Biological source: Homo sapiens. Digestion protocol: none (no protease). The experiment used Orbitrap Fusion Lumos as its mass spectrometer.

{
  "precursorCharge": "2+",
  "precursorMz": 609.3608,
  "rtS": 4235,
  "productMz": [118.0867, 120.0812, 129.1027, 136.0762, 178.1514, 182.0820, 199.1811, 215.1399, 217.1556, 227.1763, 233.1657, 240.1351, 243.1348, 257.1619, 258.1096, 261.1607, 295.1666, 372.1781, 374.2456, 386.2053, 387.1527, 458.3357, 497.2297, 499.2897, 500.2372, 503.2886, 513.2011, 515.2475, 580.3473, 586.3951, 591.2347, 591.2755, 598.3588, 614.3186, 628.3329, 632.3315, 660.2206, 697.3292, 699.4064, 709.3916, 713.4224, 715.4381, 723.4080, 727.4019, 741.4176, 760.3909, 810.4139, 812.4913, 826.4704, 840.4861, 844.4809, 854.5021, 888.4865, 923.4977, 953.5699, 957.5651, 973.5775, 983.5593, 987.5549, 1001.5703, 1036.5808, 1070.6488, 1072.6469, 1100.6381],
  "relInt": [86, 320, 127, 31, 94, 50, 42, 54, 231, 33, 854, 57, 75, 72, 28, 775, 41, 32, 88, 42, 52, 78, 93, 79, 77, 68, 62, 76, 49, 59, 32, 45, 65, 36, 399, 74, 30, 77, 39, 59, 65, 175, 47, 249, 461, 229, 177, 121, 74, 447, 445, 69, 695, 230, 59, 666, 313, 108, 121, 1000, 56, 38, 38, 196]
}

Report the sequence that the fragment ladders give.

Precursor neutral mass is 1216.707 Da (m/z 609.3608, charge state 2+).

The y series goes from the C-terminus, and its starting value is water plus a proton (19.018):
y1 118.0867: +99.0689 = V
y2 217.1556: +99.0689 = V
y4 458.3357: +241.1801 = tentatively K + L/I, order unknown
y5 586.3951: +128.0594 = Q
y6 715.4381: +129.0430 = E
y7 844.4809: +129.0428 = E
y8 957.5651: +113.0842 = L/I
y9 1070.6488: +113.0837 = L/I
From the last y ion to the whole peptide (MH+): 147.07 = F

b series, N-terminal end first, starting from the mass of a proton (1.007):
b2 261.1607: +260.1534 = tentatively F + L/I, order unknown
b3 374.2456: +113.0849 = L/I
b4 503.2886: +129.0430 = E
b5 632.3315: +129.0429 = E
b6 760.3909: +128.0594 = Q
b7 888.4865: +128.0956 = K
b8 1001.5703: +113.0838 = L/I
b9 1100.6381: +99.0678 = V
MH+ - H2O - last b ion: 99.07 = V

Matched peptide: FLIEEQKIVV. Calculated mass: 1216.707 Da. The mass differences alone cannot distinguish L from I.

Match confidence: 0.99
What each peak is:
118.09  y1
217.16  y2
458.34  y4
586.40  y5
715.44  y6
844.48  y7
957.57  y8
1070.65  y9
261.16  b2
374.25  b3
503.29  b4
632.33  b5
760.39  b6
888.49  b7
1001.57  b8
1100.64  b9
826.47  y7-H2O
614.32  b5-H2O
983.56  b8-H2O
233.17  a2
973.58  a8
1072.65  a9
199.18  int(LI-CO)
215.14  int(IE-CO)
227.18  int(LI)
243.13  int(IE)
257.16  int(QK)
258.11  int(EQ)
372.18  int(IEE)
386.21  int(EQK)
387.15  int(EEQ)
499.29  int(EQKI)
500.24  int(IEEQ)
515.25  int(EEQK)
120.08  imm(F)